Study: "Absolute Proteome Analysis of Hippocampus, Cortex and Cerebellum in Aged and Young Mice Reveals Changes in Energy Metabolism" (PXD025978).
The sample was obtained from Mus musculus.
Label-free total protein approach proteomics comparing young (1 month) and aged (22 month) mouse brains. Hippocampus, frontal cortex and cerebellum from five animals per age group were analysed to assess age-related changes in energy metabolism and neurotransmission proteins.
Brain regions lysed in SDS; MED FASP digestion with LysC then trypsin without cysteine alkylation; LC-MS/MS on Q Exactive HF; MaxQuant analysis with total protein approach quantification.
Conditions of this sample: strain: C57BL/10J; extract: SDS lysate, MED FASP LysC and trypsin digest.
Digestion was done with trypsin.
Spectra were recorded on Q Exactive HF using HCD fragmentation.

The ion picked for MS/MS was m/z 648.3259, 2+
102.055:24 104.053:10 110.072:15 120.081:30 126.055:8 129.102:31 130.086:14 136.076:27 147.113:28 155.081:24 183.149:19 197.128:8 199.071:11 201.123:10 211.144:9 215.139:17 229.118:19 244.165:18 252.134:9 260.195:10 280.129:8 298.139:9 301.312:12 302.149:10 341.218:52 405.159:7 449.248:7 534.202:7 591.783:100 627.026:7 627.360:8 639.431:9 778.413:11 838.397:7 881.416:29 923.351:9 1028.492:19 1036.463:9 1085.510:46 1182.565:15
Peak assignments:
* 147.113 = y1 +K
* 260.195 = y2 +I
* 778.413 = y7
* 881.416 = y8 +C
* 1028.492 = y9 +F
* 1085.510 = y10 +G
* 1182.565 = y11 +P
* 591.783 = y11^2
* 211.144 = b2 +IP
* 1036.463 = b10
* 129.102 = y1-H2O
* 130.086 = y1-NH3
* 183.149 = a2
* 155.081 = int. PG
* 302.149 = int. PGF
* 405.159 = int. PGFC
* 534.202 = int. PGFCE
* 102.055 = immonium E
* 120.081 = immonium F
Proposed peptide: IPGFCEGGFQIK
Match confidence: confident
Matched intensity: 61%
Backbone bonds with an ion: 7 of 11
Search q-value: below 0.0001
From protein: Serine incorporator 3 (Serinc3, Q9QZI9)
Protein positions: 68-79
Observed mass: 1294.637 Da
Order taken from the database: E6-Q10